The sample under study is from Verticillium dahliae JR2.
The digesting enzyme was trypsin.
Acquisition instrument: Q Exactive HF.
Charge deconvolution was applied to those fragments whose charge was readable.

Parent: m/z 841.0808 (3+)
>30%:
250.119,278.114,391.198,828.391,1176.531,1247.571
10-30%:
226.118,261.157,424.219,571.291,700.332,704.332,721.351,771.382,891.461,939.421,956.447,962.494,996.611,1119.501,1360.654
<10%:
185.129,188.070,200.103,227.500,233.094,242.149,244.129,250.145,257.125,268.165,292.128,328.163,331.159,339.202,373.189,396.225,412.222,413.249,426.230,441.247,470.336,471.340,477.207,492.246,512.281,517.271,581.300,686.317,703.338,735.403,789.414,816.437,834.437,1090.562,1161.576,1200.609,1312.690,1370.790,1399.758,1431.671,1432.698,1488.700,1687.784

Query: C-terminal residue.
That is lysine (K).

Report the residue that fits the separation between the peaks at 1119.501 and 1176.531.
The interval measures 57.030 and matches glycine (G), residue mass 57.021.

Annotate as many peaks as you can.
1176.53 (y10); 1247.57 (y11); 828.39 (y7); 250.12 (a2); 391.20 (b3); 278.11 (b2); 571.29 (y4); 261.16 (y2); 962.49 (b10); 939.42 (y8-NH3); 424.22 (y3); 956.45 (y8); 1360.65 (y12); 1119.50 (y9); 700.33 (y5); 704.33 (b7-NH3); 891.46 (b9); 721.35 (b7); 1488.70 (y14); 200.10 (int GAA); 373.19 (b3-H2O); 185.13 (int AL); 242.15 (int ALG); 244.13 (y2-NH3); 703.34 (b7-H2O); 292.13 (int YQ); 492.25 (b4); 834.44 (b8); 257.13 (int QGA); 331.16 (int TSAA); 1090.56 (b12)

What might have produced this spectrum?
- NYLTSAALGAAGALAGYQGAEFYNK [99%]

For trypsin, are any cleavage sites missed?
It has none.

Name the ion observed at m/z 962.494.
Identity of m/z 962.494: b10 - the first 10 residues (NYLTSAALGA), charge 1+.

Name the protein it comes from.
DUF3824 domain-containing protein (BJF96_g2317, A0AA44WNC4), residues 158 to 182; it is shared, with other genes numbering 1.